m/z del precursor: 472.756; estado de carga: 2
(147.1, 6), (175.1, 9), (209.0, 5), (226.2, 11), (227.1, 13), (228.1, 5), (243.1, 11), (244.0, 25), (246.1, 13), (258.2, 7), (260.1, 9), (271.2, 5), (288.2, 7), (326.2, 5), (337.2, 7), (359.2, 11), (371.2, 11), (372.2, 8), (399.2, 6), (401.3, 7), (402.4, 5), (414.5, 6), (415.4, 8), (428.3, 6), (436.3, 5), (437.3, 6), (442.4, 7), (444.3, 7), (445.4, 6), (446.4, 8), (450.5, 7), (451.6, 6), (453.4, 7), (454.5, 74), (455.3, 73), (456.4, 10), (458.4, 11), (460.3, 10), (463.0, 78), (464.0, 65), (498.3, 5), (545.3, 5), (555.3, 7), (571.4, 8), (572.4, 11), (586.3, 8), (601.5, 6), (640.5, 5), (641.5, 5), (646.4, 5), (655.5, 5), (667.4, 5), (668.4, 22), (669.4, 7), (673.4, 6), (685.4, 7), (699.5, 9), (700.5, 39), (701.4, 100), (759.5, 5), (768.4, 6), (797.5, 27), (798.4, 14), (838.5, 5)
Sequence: DQN[Deamidated]QVVLK
Estimated confidence: more likely than not
Lower-ranked matches: DQNQ[Deamidated]VVLK - less likely
Positional isomers that this scan does not fully resolve.
Source protein: Multifunctional fusion protein (secD, A0A1M6EX27); Organism: Butyrivibrio fibrisolvens
Annotation for the leading candidate:
m/z 147.1: y1
m/z 226.2: b2-H2O
m/z 227.1: b2-NH3
m/z 244.0: b2
m/z 260.1: y2
m/z 359.2: y3
m/z 458.4: y4
m/z 586.3: b5
m/z 667.4: b6-H2O
m/z 685.4: b6
m/z 701.4: y6
m/z 798.4: b7

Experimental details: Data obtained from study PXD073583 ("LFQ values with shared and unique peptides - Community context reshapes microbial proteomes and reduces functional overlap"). Cell pellets sonicated, proteins separated by SDS-PAGE with in-gel digestion, or S-Trap plus basic pH reversed-phase fractionation for pairwise pellets; supernatants enriched with StrataClean beads then gel. C18 nanoLC, CID data-dependent MS/MS on LTQ Orbitrap, Velos Pro or Elite. Sample conditions: medium: YCFA medium. The proteins underwent trypsin digestion. Fragmentation was done with CID. Fragment tolerance: 0.5 m/z.